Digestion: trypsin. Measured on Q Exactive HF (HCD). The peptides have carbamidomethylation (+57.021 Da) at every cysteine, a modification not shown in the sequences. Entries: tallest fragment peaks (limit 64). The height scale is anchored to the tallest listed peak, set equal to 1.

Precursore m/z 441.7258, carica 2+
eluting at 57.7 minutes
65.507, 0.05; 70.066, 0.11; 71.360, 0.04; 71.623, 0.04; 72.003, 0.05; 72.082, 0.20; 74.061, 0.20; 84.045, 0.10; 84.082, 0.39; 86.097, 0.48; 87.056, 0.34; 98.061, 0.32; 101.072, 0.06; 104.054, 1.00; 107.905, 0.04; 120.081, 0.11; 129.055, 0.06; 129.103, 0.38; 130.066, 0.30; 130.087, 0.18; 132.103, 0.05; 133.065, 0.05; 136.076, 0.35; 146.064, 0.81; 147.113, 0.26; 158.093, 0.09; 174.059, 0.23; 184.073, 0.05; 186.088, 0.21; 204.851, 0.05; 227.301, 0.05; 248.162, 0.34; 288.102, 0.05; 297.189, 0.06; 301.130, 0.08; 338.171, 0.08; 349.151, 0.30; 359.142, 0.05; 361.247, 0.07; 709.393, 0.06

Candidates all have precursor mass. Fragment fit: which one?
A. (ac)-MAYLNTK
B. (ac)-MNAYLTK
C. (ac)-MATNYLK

B
Matching the b and y ions to the spectrum gives 4 for A, 7 for B and 3 for C.

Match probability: 0.99
Assigned peaks:
147.11 y1 +K
248.16 y2 +T
361.25 y3 +L
709.39 y6 +NAY
174.06 b1 +(ac)-M
288.10 b2 +N
359.14 b3 +A
129.10 y1-18
130.09 y1-17
146.06 a1
158.09 internal-NA-28
186.09 internal-NA
349.15 internal-NAY
74.06 immonium T
84.08 immonium K-17
86.10 immonium L/I
87.06 immonium N
104.05 immonium M
136.08 immonium Y